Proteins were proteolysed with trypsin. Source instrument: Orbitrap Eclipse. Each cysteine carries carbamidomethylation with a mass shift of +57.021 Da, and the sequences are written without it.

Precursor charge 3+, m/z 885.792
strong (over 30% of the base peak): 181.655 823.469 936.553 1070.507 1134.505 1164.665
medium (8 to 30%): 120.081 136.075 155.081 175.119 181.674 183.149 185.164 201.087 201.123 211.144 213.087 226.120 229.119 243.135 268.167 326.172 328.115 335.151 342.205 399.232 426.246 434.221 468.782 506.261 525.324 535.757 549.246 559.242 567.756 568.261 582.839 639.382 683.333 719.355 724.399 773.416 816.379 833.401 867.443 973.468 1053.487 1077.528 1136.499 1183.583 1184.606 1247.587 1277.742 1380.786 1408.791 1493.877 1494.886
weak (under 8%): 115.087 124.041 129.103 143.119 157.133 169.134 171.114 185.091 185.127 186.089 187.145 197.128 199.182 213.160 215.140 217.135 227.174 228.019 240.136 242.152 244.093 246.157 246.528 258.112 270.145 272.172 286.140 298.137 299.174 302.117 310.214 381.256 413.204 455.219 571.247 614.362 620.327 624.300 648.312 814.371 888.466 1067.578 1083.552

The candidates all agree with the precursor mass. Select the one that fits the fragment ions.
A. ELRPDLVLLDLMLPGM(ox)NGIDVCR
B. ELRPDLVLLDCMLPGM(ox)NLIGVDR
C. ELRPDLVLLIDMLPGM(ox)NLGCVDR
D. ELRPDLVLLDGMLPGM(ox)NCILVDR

ELRPDLVLLDLMLPGM(ox)NGIDVCR, labeled A.

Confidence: 0.95
Ion assignments: [(175.119, "y1"), (335.151, "y2"), (434.221, "y3"), (549.246, "y4"), (719.355, "y6"), (833.401, "y7"), (1134.505, "y10"), (567.756, "y10++"), (1247.587, "y11"), (624.300, "y11++"), (243.135, "b2"), (399.232, "b3"), (724.399, "b6"), (823.469, "b7"), (936.553, "b8"), (468.782, "b8++"), (525.324, "b9++"), (1164.665, "b10"), (582.839, "b10++"), (1277.742, "b11"), (639.382, "b11++"), (1408.791, "b12"), (816.379, "y7-NH3"), (1070.507, "y10-CH4SO"), (535.757, "y10-CH4SO++"), (559.242, "y10-NH3++"), (240.136, "b4-NH3++"), (215.140, "a2"), (143.119, "internal-GI-CO"), (155.081, "internal-PG"), (171.114, "internal-GI"), (183.149, "internal-LP-CO"), (185.091, "internal-PD-CO"), (185.164, "internal-LV-CO"), (199.182, "internal-LL-CO"), (201.123, "internal-DL-CO"), (211.144, "internal-LP"), (213.087, "internal-PD"), (213.160, "internal-LV"), (227.174, "internal-LL"), (229.119, "internal-DL"), (268.167, "internal-LPG"), (286.140, "internal-GID"), (302.117, "internal-PGM(ox)"), (326.172, "internal-PDL"), (342.205, "internal-LLD"), (568.261, "y10++ isotope")]